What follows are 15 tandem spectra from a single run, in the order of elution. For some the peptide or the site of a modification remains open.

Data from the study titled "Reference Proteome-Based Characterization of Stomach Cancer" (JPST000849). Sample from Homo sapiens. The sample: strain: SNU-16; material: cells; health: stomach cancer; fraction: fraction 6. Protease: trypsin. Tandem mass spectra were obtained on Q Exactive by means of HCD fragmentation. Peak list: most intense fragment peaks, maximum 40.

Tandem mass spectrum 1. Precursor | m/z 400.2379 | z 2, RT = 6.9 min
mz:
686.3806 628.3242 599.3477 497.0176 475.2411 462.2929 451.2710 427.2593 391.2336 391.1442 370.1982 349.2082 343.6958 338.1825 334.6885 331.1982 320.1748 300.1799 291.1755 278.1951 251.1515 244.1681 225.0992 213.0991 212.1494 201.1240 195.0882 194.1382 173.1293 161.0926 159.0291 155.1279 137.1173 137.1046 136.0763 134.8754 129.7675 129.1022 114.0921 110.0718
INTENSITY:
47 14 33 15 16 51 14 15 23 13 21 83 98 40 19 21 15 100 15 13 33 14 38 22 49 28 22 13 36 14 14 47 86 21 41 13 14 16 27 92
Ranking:
1. LSHLHGK[+8.0142] (99%)
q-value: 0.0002
Annotated peaks: {"300.1799": "y5^2", "343.6958": "y6^2", "110.0718": "immonium H", "137.1173": "y1-H2O", "349.2082": "y3", "462.2929": "y4", "212.1494": "y2", "686.3806": "y6", "155.1279": "y1", "338.1825": "b3", "225.0992": "internal-SH", "173.1293": "a2", "599.3477": "y5", "251.1515": "internal-HL", "201.1240": "b2", "391.2336": "prec-H2O^2", "195.0882": "internal-HG", "331.1982": "y3-H2O", "334.6885": "y6-H2O^2", "475.2411": "internal-SHLH", "320.1748": "b3-H2O", "451.2710": "b4", "194.1382": "y2-H2O"}

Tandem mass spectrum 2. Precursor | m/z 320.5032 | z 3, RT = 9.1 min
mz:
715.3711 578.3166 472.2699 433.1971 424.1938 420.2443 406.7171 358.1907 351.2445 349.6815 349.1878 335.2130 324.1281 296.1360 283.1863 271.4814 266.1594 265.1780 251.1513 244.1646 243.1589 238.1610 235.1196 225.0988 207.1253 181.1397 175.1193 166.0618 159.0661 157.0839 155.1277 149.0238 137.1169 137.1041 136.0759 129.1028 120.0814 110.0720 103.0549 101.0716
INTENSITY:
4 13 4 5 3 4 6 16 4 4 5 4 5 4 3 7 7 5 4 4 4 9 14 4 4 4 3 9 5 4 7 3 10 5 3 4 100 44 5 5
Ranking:
1. FPHSAHQK[+8.0142] (99%)
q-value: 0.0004
Annotated peaks: {"120.0814": "immonium F", "110.0720": "immonium H", "358.1907": "y6^2", "235.1196": "internal-PH", "578.3166": "y5", "137.1169": "y1-H2O", "271.4814": "y7^3", "266.1594": "y2-NH3", "155.1277": "y1", "406.7171": "y7^2", "433.1971": "internal-HSAH", "265.1780": "y2-H2O", "349.1878": "y6-H2O^2", "101.0716": "immonium Q", "296.1360": "internal-HSA", "715.3711": "y6", "420.2443": "y3", "225.0988": "internal-HS", "349.6815": "y6-NH3^2", "207.1253": "internal-PH-CO", "283.1863": "y2", "424.1938": "internal-SAHQ"}

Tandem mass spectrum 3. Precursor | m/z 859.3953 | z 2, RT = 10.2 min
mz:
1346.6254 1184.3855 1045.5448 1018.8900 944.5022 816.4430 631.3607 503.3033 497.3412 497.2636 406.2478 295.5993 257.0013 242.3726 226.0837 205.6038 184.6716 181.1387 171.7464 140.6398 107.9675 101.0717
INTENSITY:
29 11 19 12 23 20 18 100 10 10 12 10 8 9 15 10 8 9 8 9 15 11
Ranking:
1. ENQGDETQGQQPPQR[+6.0201] (99%)
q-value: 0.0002
Annotated peaks: {"503.3033": "y4", "1346.6254": "y12", "944.5022": "y8", "816.4430": "y7", "1045.5448": "y9", "631.3607": "y5", "226.0837": "b2-H2O", "406.2478": "y3", "101.0717": "immonium Q", "181.1387": "y1"}

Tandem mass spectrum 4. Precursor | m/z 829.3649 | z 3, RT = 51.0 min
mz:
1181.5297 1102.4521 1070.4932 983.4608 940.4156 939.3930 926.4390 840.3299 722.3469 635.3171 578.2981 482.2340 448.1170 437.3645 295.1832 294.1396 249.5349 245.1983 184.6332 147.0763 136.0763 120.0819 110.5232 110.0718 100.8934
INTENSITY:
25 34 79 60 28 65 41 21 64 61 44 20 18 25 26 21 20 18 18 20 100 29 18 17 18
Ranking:
1. QDHPSSMGVYGQESGGFSGPGENR[+6.0201] (90%)
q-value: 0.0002
Annotated peaks: {"136.0763": "immonium Y", "1070.4932": "y11", "939.3930": "b9", "722.3469": "y7", "635.3171": "y6", "983.4608": "y10", "578.2981": "y5", "926.4390": "y9", "1102.4521": "b10", "120.0819": "immonium F", "295.1832": "y2", "1181.5297": "y12-H2O", "840.3299": "b8", "110.0718": "immonium H"}

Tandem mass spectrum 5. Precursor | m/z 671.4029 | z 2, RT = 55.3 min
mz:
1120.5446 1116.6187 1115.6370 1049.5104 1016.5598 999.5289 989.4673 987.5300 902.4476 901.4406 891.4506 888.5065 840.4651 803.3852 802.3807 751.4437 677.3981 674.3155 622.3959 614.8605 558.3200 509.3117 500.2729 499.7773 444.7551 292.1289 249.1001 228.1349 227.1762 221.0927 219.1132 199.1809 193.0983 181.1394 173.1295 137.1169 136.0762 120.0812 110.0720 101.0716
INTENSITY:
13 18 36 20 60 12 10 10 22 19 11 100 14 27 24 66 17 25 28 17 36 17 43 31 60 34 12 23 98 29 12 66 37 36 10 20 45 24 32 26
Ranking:
1. LLVQHEINTLR[+6.0201] (99%)
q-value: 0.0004
Annotated peaks: {"888.5065": "y7", "227.1762": "b2", "199.1809": "a2", "751.4437": "y6", "444.7551": "y7^2", "1016.5598": "y8", "500.2729": "y8-NH3^2", "181.1394": "y1", "1115.6370": "y9", "558.3200": "y9^2", "110.0720": "immonium H", "499.7773": "y8-H2O^2", "622.3959": "y5", "101.0716": "immonium Q", "228.1349": "internal-VQ", "614.8605": "y10^2", "509.3117": "y4", "999.5289": "y8-NH3"}

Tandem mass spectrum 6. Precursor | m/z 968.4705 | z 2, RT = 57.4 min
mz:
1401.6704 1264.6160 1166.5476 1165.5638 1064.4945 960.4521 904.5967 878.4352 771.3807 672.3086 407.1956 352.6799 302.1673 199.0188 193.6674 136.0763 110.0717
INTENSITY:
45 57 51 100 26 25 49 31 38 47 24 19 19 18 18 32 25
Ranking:
1. SGVYQHVTGEMMGGHAIR[+6.0201] (90%)
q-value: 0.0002
Annotated peaks: {"1165.5638": "y11", "1264.6160": "y12", "672.3086": "b6", "1401.6704": "y13", "771.3807": "b7", "136.0763": "immonium Y", "878.4352": "y8", "1064.4945": "y10", "110.0717": "immonium H", "407.1956": "b4"}

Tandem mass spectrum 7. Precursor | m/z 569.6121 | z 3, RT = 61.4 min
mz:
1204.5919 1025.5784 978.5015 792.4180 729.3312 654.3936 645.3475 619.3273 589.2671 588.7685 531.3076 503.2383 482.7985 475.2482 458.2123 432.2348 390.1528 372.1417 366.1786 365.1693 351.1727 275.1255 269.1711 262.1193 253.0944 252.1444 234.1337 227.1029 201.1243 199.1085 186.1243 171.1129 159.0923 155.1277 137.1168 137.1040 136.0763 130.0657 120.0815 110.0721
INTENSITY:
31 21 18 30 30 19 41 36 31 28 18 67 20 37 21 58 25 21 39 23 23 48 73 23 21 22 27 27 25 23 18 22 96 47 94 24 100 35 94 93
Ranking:
1. LDHHPEWFNVYNK[+8.0142] (99%)
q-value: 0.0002
Annotated peaks: {"136.0763": "immonium Y", "159.0923": "immonium W", "137.1168": "y1-H2O", "120.0815": "immonium F", "110.0721": "immonium H", "269.1711": "y2", "503.2383": "b4", "432.2348": "y3", "275.1255": "internal-HH", "155.1277": "y1", "645.3475": "y5", "366.1786": "b3", "1204.5919": "y9", "589.2671": "b9^2 isotope", "729.3312": "b6", "792.4180": "y6", "588.7685": "b9^2", "227.1029": "internal-PE", "390.1528": "internal-DHH", "201.1243": "a2", "365.1693": "b6^2", "199.1085": "internal-PE-CO", "262.1193": "internal-FN", "252.1444": "y2-NH3", "253.0944": "internal-DH", "458.2123": "b7^2", "978.5015": "y7", "531.3076": "y4"}

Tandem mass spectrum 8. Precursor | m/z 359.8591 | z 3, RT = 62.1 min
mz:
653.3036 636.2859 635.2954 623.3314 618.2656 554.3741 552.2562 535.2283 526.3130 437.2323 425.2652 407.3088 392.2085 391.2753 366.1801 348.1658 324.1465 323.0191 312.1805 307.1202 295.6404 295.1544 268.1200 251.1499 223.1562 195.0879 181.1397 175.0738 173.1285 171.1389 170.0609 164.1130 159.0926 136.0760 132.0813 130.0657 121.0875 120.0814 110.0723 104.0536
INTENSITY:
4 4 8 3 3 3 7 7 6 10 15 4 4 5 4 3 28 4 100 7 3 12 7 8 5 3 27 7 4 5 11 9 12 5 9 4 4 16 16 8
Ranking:
1. WHIDTIMR[+6.0201] (99%)
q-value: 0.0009
Annotated peaks: {"312.1805": "y2", "324.1465": "b2", "181.1397": "y1", "110.0723": "immonium H", "425.2652": "y3", "295.1544": "y2-NH3", "159.0926": "immonium W", "437.2323": "b3", "164.1130": "y1-NH3", "251.1499": "internal-HI", "104.0536": "immonium M", "635.2954": "b5-H2O", "552.2562": "b4", "526.3130": "y4", "223.1562": "internal-HI-CO", "366.1801": "internal-HID", "653.3036": "b5", "623.3314": "y5-H2O"}

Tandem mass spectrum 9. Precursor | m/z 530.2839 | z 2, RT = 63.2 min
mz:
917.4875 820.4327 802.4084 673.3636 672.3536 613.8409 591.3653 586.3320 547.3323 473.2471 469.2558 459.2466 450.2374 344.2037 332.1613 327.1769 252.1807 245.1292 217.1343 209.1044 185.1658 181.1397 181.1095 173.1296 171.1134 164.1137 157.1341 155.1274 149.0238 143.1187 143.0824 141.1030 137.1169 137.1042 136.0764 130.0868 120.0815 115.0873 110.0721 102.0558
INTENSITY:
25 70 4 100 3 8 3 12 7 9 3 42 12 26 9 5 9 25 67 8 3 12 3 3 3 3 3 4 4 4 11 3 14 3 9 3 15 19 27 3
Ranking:
1. AAPFSLEYR[+6.0201] (99%)
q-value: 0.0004
Annotated peaks: {"673.3636": "y5", "820.4327": "y6", "217.1343": "internal-PF-CO", "459.2466": "y7^2", "344.2037": "y2", "917.4875": "y7", "245.1292": "internal-PF", "115.0873": "a2", "120.0815": "immonium F", "181.1397": "y1", "586.3320": "y4", "450.2374": "y7-H2O^2", "143.0824": "b2", "136.0764": "immonium Y", "473.2471": "y3", "332.1613": "internal-PFS", "327.1769": "y2-NH3", "164.1137": "y1-NH3", "102.0558": "immonium E"}

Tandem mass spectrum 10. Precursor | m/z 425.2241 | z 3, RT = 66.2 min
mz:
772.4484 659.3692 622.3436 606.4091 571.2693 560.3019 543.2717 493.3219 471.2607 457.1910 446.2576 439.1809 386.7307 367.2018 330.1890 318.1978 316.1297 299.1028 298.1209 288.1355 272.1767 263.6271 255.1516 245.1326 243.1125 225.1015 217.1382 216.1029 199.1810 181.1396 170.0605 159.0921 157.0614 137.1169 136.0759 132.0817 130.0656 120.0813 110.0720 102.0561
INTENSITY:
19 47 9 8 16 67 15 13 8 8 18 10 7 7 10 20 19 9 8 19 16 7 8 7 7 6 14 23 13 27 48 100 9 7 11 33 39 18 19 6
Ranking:
1. WEWLVNQHR[+6.0201] (99%)
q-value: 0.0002
Annotated peaks: {"159.0921": "immonium W", "560.3019": "y4", "659.3692": "y5", "181.1396": "y1", "318.1978": "y2", "288.1355": "a2", "316.1297": "b2", "772.4484": "y6", "110.0720": "immonium H", "446.2576": "y3", "543.2717": "y4-NH3", "330.1890": "y5^2", "298.1209": "b2-H2O", "471.2607": "y7-NH3^2", "386.7307": "y6^2", "102.0561": "immonium E"}

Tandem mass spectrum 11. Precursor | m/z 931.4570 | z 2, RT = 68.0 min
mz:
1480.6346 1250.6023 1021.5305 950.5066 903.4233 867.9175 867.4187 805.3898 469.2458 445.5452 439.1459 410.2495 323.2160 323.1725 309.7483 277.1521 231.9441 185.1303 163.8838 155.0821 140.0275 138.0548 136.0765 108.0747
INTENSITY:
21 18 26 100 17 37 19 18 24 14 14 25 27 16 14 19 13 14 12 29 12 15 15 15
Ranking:
1. IYSFTDNAPSPSIGGSSR[+6.0201] (90%)
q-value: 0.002
Annotated peaks: {"950.5066": "y10", "1021.5305": "y11", "469.2458": "y5", "277.1521": "b2", "1250.6023": "y13", "136.0765": "immonium Y"}

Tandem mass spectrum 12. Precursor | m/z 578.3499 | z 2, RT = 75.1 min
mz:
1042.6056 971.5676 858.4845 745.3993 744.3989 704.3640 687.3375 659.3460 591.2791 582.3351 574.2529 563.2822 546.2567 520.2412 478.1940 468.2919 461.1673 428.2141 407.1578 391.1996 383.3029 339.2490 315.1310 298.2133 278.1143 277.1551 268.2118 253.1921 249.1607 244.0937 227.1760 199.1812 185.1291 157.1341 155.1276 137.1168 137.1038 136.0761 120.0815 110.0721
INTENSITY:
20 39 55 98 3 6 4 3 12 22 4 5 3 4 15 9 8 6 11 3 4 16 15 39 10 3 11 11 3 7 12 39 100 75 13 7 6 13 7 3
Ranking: unidentified

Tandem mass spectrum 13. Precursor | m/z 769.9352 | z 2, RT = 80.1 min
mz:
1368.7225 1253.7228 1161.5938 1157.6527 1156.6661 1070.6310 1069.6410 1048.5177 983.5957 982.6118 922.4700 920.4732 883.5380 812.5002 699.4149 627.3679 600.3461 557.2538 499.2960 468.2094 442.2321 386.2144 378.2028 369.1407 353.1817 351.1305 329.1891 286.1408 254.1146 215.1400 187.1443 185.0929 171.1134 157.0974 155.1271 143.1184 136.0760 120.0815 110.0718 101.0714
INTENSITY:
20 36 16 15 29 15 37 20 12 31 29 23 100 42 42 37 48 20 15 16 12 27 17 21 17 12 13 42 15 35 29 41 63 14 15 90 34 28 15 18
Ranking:
1. AVDPSSVALVTLGSSK[+8.0142] (99%)
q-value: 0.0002
Annotated peaks: {"883.5380": "y9", "143.1184": "a2", "171.1134": "b2", "600.3461": "y6", "699.4149": "y7", "812.5002": "y8", "286.1408": "b3", "185.0929": "internal-PS", "627.3679": "y13^2", "1069.6410": "y11", "1253.7228": "y13", "215.1400": "internal-TL", "982.6118": "y10", "187.1443": "internal-TL-CO", "1156.6661": "y12", "386.2144": "y4", "557.2538": "b6", "499.2960": "y5", "155.1271": "y1", "157.0974": "internal-PS-CO", "329.1891": "y3", "442.2321": "internal-PSSVA"}

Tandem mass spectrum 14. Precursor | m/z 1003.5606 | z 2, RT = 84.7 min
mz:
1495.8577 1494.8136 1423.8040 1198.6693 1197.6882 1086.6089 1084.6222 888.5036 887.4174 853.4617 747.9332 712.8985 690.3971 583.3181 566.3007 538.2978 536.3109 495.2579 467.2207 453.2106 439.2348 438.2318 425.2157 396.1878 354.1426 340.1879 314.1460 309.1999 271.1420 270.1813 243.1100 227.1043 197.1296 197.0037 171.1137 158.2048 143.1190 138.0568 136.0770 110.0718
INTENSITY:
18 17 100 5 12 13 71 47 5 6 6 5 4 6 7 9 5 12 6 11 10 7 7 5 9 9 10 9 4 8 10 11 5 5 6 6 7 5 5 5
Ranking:
1. GIVNGAAPELPVPTGGPAVGAR[+6.0201] (90%)
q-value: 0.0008
Annotated peaks: {"1423.8040": "y15", "1084.6222": "y12", "888.5036": "y10", "1494.8136": "y16", "1197.6882": "y13", "495.2579": "b6-NH3", "227.1043": "internal-PE", "243.1100": "internal-NGA", "314.1460": "internal-NGAA", "340.1879": "internal-PEL", "309.1999": "y3", "270.1813": "b3", "566.3007": "b7-NH3", "143.1190": "a2", "171.1137": "b2", "583.3181": "b7", "747.9332": "y16^2", "1198.6693": "b13-NH3", "197.1296": "internal-PV", "536.3109": "internal-PELPV", "271.1420": "internal-VNG", "690.3971": "y8"}

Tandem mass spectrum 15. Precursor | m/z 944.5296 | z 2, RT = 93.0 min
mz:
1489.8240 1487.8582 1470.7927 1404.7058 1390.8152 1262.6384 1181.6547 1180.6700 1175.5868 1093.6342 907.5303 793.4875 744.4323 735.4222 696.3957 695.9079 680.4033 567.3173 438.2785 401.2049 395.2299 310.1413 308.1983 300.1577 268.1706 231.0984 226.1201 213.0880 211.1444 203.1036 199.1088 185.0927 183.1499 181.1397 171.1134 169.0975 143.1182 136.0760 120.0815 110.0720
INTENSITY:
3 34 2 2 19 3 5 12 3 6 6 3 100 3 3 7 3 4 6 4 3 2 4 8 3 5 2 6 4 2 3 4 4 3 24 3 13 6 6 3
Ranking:
1. AVETPPLSSVNLLEGLSR[+6.0201] (99%)
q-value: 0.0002
Annotated peaks: {"744.4323": "y14^2", "1487.8582": "y14", "171.1134": "b2", "1390.8152": "y13", "143.1182": "a2", "1180.6700": "y11", "300.1577": "b3", "695.9079": "y13^2", "1093.6342": "y10", "438.2785": "y4", "213.0880": "internal-ET-H2O", "907.5303": "y8", "231.0984": "internal-ET", "308.1983": "internal-PPL", "401.2049": "b4", "211.1444": "internal-PL", "183.1499": "internal-PL-CO", "567.3173": "y5", "680.4033": "y6", "181.1397": "y1", "735.4222": "y14-H2O^2", "199.1088": "internal-TP", "268.1706": "y2", "793.4875": "y7", "395.2299": "internal-PPLS", "203.1036": "internal-ET-CO"}